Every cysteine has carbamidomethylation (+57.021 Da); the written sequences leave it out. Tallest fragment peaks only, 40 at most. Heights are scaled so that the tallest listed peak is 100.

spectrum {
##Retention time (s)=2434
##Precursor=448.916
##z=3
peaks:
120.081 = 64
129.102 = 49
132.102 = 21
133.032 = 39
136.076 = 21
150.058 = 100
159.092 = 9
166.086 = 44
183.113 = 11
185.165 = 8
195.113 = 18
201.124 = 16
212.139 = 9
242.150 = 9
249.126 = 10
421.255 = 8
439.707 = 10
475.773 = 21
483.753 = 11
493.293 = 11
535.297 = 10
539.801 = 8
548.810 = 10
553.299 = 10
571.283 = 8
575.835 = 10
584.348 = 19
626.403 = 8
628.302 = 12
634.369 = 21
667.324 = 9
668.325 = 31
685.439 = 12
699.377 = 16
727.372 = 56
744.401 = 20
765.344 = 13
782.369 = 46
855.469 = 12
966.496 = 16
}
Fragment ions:
y1	150.058
y2	249.126
b5	571.283
b6	628.302
b7	727.372
b8	855.469
b10²⁺	548.810
b9-H2O²⁺	475.773
b10-H2O²⁺	539.801
a2	201.124
a7	699.377
Interpretation: DLRGEGVKLQVM (high)
Mods: none | Calculated monoisotopic mass: 1343.7231 Da | Explained intensity: 32% | Bonds covered: 6 of 11 | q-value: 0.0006 | Protein: Lysine--tRNA ligase (KARS1, Q15046) | Residues: 146-157 | Taxon: Homo sapiens | Precursor neutral mass: 1343.726 Da | Termini: one end was not made by the enzyme | Stretches of unproven order: D1-E5, L9-Q10

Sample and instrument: This one is from Homo sapiens. Experimental condition: strain: HEK 293T; extract: chymotrypsin digest. enzyme=chymotrypsin. Instrument: Q Exactive; fragmentation: HCD.